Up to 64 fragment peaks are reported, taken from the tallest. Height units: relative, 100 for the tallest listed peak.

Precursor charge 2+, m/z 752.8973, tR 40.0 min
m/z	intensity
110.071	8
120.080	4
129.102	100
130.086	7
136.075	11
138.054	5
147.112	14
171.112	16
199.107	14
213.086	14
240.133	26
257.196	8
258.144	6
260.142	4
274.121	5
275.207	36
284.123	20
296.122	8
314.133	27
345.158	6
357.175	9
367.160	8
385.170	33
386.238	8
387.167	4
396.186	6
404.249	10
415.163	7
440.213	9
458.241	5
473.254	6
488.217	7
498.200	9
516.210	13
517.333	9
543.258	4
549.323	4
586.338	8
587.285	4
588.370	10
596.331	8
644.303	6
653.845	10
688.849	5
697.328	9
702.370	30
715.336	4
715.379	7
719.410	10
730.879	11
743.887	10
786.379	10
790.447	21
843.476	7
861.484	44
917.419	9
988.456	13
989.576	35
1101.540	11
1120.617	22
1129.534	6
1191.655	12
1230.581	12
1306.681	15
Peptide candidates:
* TPDAMKAAMALEKK (99%)
Precursor error: +0.7 ppm
Intensity explained: 88%
Cleavages seen: 13 of 13
Explained peaks: 129.102 [y1-H2O], 130.086 [y1-NH3], 147.112 [y1], 171.112 [a2], 199.107 [b2], 213.086 [internal PD], 240.133 [internal EK-H2O], 257.196 [y2-H2O], 258.144 [internal EK], 260.142 [internal MK], 274.121 [internal AAM], 275.207 [y2], 284.123 [internal PDA], 296.122 [b3-H2O], 314.133 [b3], 345.158 [internal AAMA], 357.175 [a4], 367.160 [b4-H2O], 385.170 [b4], 386.238 [y3-H2O], 404.249 [y3], 415.163 [internal PDAM], 488.217 [a5], 498.200 [b5-H2O], 516.210 [b5], 517.333 [y4], 543.258 [internal PDAMK], 588.370 [y5], 596.331 [y11^2], 644.303 [b6], 653.845 [y12^2], 697.328 [b7-H2O], 702.370 [y13^2], 715.336 [b7], 719.410 [y6], 743.887 [p-H2O^2], 786.379 [b8], 790.447 [y7], 843.476 [y8-H2O], 861.484 [y8], 917.419 [b9], 988.456 [b10], 989.576 [y9], 1101.540 [b11], 1120.617 [y10], 1191.655 [y11], 1230.581 [b12], 1306.681 [y12]

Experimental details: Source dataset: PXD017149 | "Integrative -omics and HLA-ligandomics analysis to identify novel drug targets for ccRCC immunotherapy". Source organism: Homo sapiens. These peptides were analyzed without prior protease digestion. Mass spectrometer LTQ Orbitrap, fragmentation HCD.